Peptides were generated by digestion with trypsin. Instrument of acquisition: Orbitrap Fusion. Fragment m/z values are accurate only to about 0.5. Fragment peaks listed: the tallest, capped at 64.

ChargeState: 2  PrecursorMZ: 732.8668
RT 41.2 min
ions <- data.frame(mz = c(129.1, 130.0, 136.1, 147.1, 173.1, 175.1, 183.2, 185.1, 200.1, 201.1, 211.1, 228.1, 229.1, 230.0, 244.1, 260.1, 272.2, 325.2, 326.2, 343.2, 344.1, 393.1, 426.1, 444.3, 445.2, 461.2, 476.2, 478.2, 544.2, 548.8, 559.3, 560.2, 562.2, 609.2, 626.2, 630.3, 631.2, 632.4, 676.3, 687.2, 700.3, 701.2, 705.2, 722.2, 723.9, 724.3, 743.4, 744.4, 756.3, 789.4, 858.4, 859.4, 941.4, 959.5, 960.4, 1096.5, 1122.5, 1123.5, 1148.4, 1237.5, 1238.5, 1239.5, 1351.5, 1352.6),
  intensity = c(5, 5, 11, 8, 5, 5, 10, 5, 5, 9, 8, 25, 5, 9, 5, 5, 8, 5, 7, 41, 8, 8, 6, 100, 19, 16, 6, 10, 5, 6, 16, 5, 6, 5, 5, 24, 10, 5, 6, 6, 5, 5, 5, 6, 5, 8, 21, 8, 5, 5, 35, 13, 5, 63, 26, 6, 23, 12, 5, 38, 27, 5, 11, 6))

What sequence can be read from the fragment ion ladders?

The neutral mass is 1463.719 Da for the 2+ precursor at m/z 732.8668.

y series | from C-terminus | start H2O + H+ (19.018):
y1 147.1: +128.1 = K/Q
y2 260.1: +113.0 = L/I
y4 444.3: +184.2 = perhaps A + L/I, or P + S (order unknown)
y5 559.3: +115.0 = D
y6 630.3: +71.0 = A
y7 743.4: +113.1 = L/I
y8 858.4: +115.0 = D
y9 959.5: +101.1 = T
y10 1122.5: +163.0 = Y
y11 1237.5: +115.0 = D
y12 1351.5: +114.0 = N
Mass difference, last y ion to MH+: 113.2 = L/I

For the b series, read from the N-terminus and start from a proton (1.007):
b2 228.1: +227.1 = perhaps A + R, or K/Q + V, or L/I + N (order unknown)
b3 343.2: +115.1 = D
b 722.2: +379.0 = a gap (residues unknown)

From these steps alone: LNDYTDLAD<184.2>L(K/Q). Each L may be isoleucine.

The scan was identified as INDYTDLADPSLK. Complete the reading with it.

184.2 Da is PS, whose residues add up to 184.085.
Calculated mass 1463.714 Da; observed 1463.719 Da.

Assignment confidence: 99%
What each peak is:
- y(1) +K, 147.1
- y(2) +L, 260.1
- y(4) +PS, 444.3
- y(5) +D, 559.3
- y(6) +A, 630.3
- y(7) +L, 743.4
- y(8) +D, 858.4
- y(9) +T, 959.5
- y(10) +Y, 1122.5
- y(11) +D, 1237.5
- y(12) +N, 1351.5
- y(12)^2, 676.3
- b(2) +IN, 228.1
- b(3) +D, 343.2
- b(6) +YTD, 722.2
- y(1)-18, 129.1
- y(1)-17, 130.0
- y(9)-18, 941.4
- b(2)-17, 211.1
- b(3)-18, 325.2
- b(3)-17, 326.2
- b(6)-17, 705.2
- a(2), 200.1
- a(4), 478.2
- precursor-18^2, 723.9
- immonium Y, 136.1
- y(4) M+1, 445.2
- y(5) M+1, 560.2
- y(6) M+1, 631.2
- y(7) M+1, 744.4
- y(8) M+1, 859.4
- y(9) M+1, 960.4
- y(10) M+1, 1123.5
- y(11) M+1, 1238.5
- y(12) M+1, 1352.6